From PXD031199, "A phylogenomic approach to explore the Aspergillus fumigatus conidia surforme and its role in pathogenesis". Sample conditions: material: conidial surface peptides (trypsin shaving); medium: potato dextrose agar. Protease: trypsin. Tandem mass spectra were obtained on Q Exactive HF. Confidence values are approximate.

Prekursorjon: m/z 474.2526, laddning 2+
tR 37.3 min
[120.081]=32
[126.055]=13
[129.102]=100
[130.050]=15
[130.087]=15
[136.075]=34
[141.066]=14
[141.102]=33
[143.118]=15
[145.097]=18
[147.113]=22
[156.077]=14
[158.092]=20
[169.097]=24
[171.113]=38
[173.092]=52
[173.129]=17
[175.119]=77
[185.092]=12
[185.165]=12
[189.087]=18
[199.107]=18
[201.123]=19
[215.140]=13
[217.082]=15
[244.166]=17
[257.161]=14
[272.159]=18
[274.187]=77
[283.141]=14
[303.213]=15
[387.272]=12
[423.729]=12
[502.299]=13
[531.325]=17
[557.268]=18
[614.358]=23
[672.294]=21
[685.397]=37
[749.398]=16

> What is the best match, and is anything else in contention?
TPAM(+15.99)IDRK 0.99

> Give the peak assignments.
y1-H2O 129.102
y1-NH3 130.087
y1 147.113
a2 171.113
b2 199.107
y4-H2O++ 257.161
y2 303.213
y7++ 423.729
y4 531.325
y5-CH4SO 614.358
y6-CH4SO 685.397
y6 749.398

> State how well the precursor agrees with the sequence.
The mass error is 0.0 ppm, as the calculated m/z is 474.2526.

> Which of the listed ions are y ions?
y1, y2, y4, y6 and y7.

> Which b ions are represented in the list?
b2.